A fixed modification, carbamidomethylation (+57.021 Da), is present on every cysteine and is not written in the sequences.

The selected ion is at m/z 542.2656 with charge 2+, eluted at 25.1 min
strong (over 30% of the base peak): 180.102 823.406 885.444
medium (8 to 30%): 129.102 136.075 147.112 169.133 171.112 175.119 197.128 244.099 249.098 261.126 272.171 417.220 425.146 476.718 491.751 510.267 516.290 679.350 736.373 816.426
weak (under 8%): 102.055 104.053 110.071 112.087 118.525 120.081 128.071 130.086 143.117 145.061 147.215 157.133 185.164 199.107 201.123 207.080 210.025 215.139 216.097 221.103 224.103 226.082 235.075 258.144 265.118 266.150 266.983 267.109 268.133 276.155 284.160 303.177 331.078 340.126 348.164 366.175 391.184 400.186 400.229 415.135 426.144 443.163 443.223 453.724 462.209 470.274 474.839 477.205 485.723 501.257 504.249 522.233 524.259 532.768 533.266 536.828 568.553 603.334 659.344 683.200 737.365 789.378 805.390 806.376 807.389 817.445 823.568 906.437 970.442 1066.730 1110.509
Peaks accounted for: 175.119 = y1+, 303.177 = y2+, 417.220 = y3+, 516.290 = y4+, 679.350 = y5+, 736.373 = y6+, 823.406 = y7+, 970.442 = y8+, 485.723 = y8++, 261.126 = b2+, 348.164 = b3+, 805.390 = y7-H2O+, 806.376 = y7-NH3+, 906.437 = y8-CH4SO+, 453.724 = y8-CH4SO++, 476.718 = y8-H2O++, 477.205 = y8-NH3++, 197.128 = b2-CH4SO+, 284.160 = b3-CH4SO+, 510.267 = p-CH4SO++, 533.266 = p-H2O++, 104.053 = imm. M, 112.087 = imm. R-NH3, 136.075 = imm. Y
Proposed peptide: LM(ox)SGYVNQR, 99%
Modifications: oxidation on M2
Theoretical neutral mass: 1082.5179 Da
Error: -1.1 ppm
Bonds covered: 8 of 8
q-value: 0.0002
Order taken from the database: none

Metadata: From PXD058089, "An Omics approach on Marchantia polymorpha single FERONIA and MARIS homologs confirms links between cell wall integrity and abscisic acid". Origin (species): Marchantia polymorpha. The sample: run type: fraction series; material: thallus with rhizoids; pooled conditions: Tak-1, Tak-2, Mpfer-1, Mpmri-1; extract: strong cation exchange fractionation; fraction: SCX fraction 5. Proteolytic enzyme: trypsin. MS/MS on Q Exactive Plus, fragmentation by HCD.